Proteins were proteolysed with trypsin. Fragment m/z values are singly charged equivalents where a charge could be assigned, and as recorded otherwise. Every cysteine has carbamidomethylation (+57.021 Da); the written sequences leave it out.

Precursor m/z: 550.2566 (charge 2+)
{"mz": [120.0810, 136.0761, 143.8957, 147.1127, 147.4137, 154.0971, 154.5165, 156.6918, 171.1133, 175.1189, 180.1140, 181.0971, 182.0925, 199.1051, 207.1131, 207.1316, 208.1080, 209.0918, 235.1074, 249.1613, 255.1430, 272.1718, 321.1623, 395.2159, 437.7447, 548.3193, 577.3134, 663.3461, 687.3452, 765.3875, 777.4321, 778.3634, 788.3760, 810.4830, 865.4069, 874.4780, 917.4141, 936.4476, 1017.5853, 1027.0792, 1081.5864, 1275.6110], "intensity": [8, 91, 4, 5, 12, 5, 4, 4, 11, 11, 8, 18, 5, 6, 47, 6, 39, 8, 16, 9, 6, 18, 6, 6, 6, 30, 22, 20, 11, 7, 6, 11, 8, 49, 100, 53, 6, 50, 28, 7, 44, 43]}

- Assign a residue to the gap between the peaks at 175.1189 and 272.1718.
  With a residue mass of 97.0528, proline (P) matches the gap of 97.0529.

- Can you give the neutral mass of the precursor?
  With 1.00728 as the proton mass, (m/z − 1.00728) × 2 = 1098.499 Da.

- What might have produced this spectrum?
  YASDDYIPR [secure, 99%]

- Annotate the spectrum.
  865.4069  y7
136.0761  immonium Y
936.4476  y8
207.1131  a2
548.3193  y4
663.3461  y5
272.1718  y2
235.1074  b2
175.1189  y1
255.1430  y2-NH3

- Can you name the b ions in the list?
  b2.